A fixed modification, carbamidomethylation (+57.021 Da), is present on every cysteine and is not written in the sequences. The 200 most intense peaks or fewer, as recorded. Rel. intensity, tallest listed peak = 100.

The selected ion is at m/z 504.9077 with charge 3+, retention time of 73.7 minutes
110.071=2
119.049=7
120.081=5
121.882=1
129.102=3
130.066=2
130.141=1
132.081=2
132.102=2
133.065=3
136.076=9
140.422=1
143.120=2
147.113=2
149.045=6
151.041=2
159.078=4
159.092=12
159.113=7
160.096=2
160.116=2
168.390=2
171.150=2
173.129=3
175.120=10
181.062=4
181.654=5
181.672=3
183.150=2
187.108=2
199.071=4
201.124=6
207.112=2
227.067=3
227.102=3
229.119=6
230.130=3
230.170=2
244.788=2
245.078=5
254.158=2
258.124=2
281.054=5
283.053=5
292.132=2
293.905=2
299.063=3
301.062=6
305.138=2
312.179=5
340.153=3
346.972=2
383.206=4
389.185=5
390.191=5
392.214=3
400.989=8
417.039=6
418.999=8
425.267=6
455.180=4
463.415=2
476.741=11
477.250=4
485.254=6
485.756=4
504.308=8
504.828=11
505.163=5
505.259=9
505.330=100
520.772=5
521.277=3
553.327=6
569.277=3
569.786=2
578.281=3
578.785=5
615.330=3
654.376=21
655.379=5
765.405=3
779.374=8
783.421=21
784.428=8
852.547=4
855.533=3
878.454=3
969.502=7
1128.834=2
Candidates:
  EDLDAWETQLHR (99%)
Mods: none; Monoisotopic mass: 1511.7005 Da; Explained intensity: 36%; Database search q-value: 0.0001; Organism: Mycobacterium tuberculosis; Order taken from the database: E1-D2
Explained peaks:
- 110.071: H immonium
- 159.092: W immonium
- 160.096: W immonium 13C
- 175.120: y1
- 201.124: DL-CO internal
- 227.067: b2-H2O
- 229.119: DL internal
- 230.130: AW-CO internal
- 245.078: b2
- 258.124: AW internal
- 312.179: y2
- 340.153: b3-H2O
- 383.206: y6-H2O^2+
- 392.214: y6^2+
- 425.267: y3
- 455.180: b4-H2O
- 476.741: y7-NH3^2+
- 485.254: y7^2+
- 485.756: y7^2+ 13C
- 520.772: y8^2+
- 521.277: y8^2+ 13C
- 553.327: y4
- 569.277: y9-H2O^2+
- 578.281: y9^2+
- 654.376: y5
- 655.379: y5 13C
- 765.405: y6-H2O
- 783.421: y6
- 784.428: y6 13C
- 969.502: y7

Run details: The sample was obtained from Mycobacterium tuberculosis H37Rv. For digestion, trypsin was used. Spectra were acquired on Orbitrap Eclipse.